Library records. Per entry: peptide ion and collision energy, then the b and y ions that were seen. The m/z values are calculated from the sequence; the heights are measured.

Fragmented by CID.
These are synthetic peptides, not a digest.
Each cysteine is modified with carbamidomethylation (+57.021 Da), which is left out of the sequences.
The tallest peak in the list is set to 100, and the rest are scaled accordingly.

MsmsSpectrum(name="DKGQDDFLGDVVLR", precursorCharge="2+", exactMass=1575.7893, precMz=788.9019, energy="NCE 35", peak_list=[(244.129, 8, "b2"), (288.203, 6, "y2"), (301.151, 1, "b3"), (386.240, 2, "y7 2+"), (387.271, 8, "y3"), (403.669, 1, "b7 2+"), (429.209, 8, "b4"), (459.774, 3, "y8 2+"), (486.340, 54, "y4"), (517.287, 2, "y9 2+"), (544.236, 26, "b5"), (546.236, 2, "b10 2+"), (601.367, 13, "y5"), (645.304, 4, "b12 2+"), (658.388, 77, "y6"), (659.263, 62, "b6"), (701.846, 9, "b13 2+"), (731.388, 68, "y13 2+"), (771.472, 100, "y7"), (806.332, 15, "b7"), (918.541, 57, "y8"), (919.416, 53, "b8"), (976.437, 6, "b9"), (1033.568, 51, "y9"), (1091.464, 31, "b10"), (1148.595, 35, "y10"), (1190.532, 9, "b11"), (1276.653, 10, "y11"), (1289.601, 9, "b12"), (1333.675, 63, "y12"), (1402.685, 12, "b13")])

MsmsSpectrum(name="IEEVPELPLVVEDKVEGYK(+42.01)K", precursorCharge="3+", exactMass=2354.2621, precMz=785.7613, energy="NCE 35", peak_list=[(243.134, 6, "b2"), (372.177, 11, "b3"), (471.245, 15, "b4"), (773.430, 1, "y13 2+"), (829.972, 1, "y14 2+"), (894.493, 1, "y15 2+"), (943.019, 100, "y16 2+"), (992.554, 20, "y17 2+"), (1057.075, 58, "y18 2+"), (1121.596, 4, "y19 2+")])

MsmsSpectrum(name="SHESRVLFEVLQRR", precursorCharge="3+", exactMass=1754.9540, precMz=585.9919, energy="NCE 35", peak_list=[(175.119, 15, "y1"), (225.098, 41, "b2"), (286.685, 7, "y4 2+"), (299.141, 8, "b5 2+"), (331.220, 5, "y2"), (336.219, 82, "y5 2+"), (348.675, 10, "b6 2+"), (354.141, 20, "b3"), (400.741, 8, "y6 2+"), (405.217, 18, "b7 2+"), (441.173, 7, "b4"), (459.279, 15, "y3"), (474.275, 10, "y7 2+"), (478.751, 25, "b8 2+"), (530.817, 13, "y8 2+"), (543.272, 62, "b9 2+"), (572.363, 21, "y4"), (580.351, 20, "y9 2+"), (592.807, 15, "b10 2+"), (597.274, 5, "b5"), (649.349, 10, "b11 2+"), (658.401, 8, "y10 2+"), (671.431, 20, "y5"), (696.342, 7, "b6"), (701.917, 51, "y11 2+"), (713.378, 5, "b12 2+"), (766.439, 33, "y12 2+"), (791.428, 100, "b13 2+"), (800.474, 77, "y6"), (809.426, 11, "b7"), (947.542, 3, "y7"), (956.495, 8, "b8"), (1085.537, 30, "b9"), (1184.606, 7, "b10"), (1297.690, 3, "b11")])

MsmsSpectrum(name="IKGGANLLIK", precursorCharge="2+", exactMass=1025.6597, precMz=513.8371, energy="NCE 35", peak_list=[(242.186, 13, "b2"), (260.197, 2, "y2"), (300.708, 3, "y5 2+"), (373.281, 1, "y3"), (427.266, 2, "b5"), (457.295, 32, "y9 2+"), (486.365, 3, "y4"), (600.408, 1, "y5"), (654.393, 1, "b7"), (671.445, 1, "y6"), (728.466, 3, "y7"), (767.477, 4, "b8"), (785.488, 100, "y8"), (880.561, 7, "b9"), (913.583, 1, "y9")])

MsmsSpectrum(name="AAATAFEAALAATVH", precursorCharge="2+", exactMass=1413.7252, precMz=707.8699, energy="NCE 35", peak_list=[(214.119, 1, "b3"), (255.145, 7, "y2"), (315.166, 6, "b4"), (356.193, 33, "y3"), (386.203, 19, "b5"), (427.230, 97, "y4"), (498.267, 97, "y5"), (515.272, 21, "y10 2+"), (533.272, 14, "b6"), (550.790, 1, "y11 2+"), (601.314, 8, "y12 2+"), (611.351, 72, "y6"), (636.833, 13, "y13 2+"), (662.314, 27, "b7"), (672.351, 7, "y14 2+"), (682.388, 57, "y7"), (733.352, 25, "b8"), (753.425, 50, "y8"), (804.389, 45, "b9"), (882.468, 52, "y9"), (917.473, 75, "b10"), (988.510, 100, "b11"), (1029.536, 85, "y10"), (1059.547, 39, "b12"), (1100.573, 26, "y11"), (1160.595, 4, "b13"), (1201.621, 10, "y12"), (1259.663, 6, "b14"), (1272.658, 3, "y13")])

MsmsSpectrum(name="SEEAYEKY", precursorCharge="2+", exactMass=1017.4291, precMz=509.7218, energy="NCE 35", peak_list=[(182.081, 33, "y1"), (217.082, 56, "b2"), (310.176, 30, "y2"), (337.163, 3, "y5 2+"), (346.124, 28, "b3"), (401.685, 5, "y6 2+"), (417.162, 23, "b4"), (419.185, 44, "b7 2+"), (439.219, 25, "y3"), (466.206, 4, "y7 2+"), (580.225, 15, "b5"), (602.282, 49, "y4"), (673.319, 51, "y5"), (709.268, 31, "b6"), (802.362, 100, "y6"), (837.362, 47, "b7")])